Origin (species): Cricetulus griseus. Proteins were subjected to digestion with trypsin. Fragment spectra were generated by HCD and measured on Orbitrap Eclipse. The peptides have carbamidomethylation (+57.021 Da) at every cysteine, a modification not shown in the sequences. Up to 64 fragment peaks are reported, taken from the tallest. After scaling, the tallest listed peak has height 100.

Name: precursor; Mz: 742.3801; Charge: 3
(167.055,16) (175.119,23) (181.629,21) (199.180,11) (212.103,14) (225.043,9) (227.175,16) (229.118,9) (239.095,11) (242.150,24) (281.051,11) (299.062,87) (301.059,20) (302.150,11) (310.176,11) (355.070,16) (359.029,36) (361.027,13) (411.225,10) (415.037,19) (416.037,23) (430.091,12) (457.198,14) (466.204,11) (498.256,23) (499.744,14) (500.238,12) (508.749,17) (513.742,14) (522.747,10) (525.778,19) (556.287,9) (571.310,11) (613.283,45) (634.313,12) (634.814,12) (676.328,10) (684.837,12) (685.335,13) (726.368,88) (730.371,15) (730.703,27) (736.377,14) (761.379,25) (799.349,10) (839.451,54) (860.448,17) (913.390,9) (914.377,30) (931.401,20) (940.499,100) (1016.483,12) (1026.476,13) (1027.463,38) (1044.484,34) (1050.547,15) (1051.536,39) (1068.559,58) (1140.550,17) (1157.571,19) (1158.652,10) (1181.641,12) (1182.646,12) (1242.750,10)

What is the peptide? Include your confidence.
{"QSEEKVDDILQTLLDSTYK": "99%"}

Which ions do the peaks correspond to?
310.176 y2+, 411.225 y3+, 498.256 y4+, 613.283 y5+, 726.368 y6+, 839.451 y7+, 940.499 y8+, 1068.559 y9+, 1181.641 y10+, 931.401 b8+, 466.204 b8++, 1044.484 b9+, 522.747 b9++, 1157.571 b10+, 1050.547 y9-H2O+, 1051.536 y9-NH3+, 525.778 y9-H2O++, 799.349 b7-NH3+, 913.390 b8-H2O+, 914.377 b8-NH3+, 457.198 b8-H2O++, 1026.476 b9-H2O+, 1027.463 b9-NH3+, 513.742 b9-H2O++, 1140.550 b10-NH3+, 634.313 b11-H2O++, 684.837 b12-H2O++, 736.377 precursor-H2O+++, 199.180 internal IL-CO, 227.175 internal IL, 229.118 internal DI, 242.150 internal LQ, 634.814 b11-H2O++ iso1, 685.335 b12-H2O++ iso1, 1182.646 y10+ iso1